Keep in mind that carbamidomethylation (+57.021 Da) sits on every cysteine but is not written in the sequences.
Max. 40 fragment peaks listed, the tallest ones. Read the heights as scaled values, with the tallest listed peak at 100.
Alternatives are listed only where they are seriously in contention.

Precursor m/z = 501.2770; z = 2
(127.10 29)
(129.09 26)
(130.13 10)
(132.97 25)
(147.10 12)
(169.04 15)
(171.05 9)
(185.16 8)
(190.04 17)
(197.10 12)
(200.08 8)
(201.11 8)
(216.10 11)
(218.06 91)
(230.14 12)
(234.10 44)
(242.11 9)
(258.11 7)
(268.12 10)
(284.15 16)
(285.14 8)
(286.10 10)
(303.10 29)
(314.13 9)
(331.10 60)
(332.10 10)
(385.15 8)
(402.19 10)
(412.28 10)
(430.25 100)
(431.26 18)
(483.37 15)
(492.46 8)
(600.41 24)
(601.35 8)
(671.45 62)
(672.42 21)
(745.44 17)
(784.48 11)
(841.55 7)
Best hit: CGIAVAPVSK (confidence 99%)
PTMs: only the fixed ones
Error: +1.9 ppm
Share of listed intensity explained: 73%
Measured neutral mass: 1000.539 Da
Peak labels: {"129.09": "y1-H2O", "132.97": "a1", "147.10": "y1", "190.04": "a2", "200.08": "b2-H2O", "216.10": "y2-H2O", "218.06": "b2", "234.10": "y2", "303.10": "a3", "331.10": "b3", "402.19": "b4", "412.28": "y4-H2O or y9-H2O++", "430.25": "y4", "431.26": "y4 isotope", "492.46": "precursor-H2O++", "600.41": "y6", "601.35": "y6 isotope", "671.45": "y7", "672.42": "y7 isotope", "784.48": "y8", "841.55": "y9"}

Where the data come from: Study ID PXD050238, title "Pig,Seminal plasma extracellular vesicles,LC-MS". The sample comes from Sus scrofa domesticus. Extracellular vesicles isolated from seminal plasma by differential ultracentrifugation and 0.22 µm filtration; lysed in 8 M urea, reduced, alkylated, trypsin-digested by FASP; C18 nano-LC with 12-step separation on Orbitrap Fusion, data-dependent MS/MS. Sample details: strain: Yorkshire; material: seminal plasma extracellular vesicles; extract: ultracentrifugation-isolated vesicles, urea lysis, FASP trypsin digest. The proteins had been digested by trypsin. Run on Orbitrap Fusion, fragmented with HCD. The fragment scans are low resolution (about ±0.5 m/z).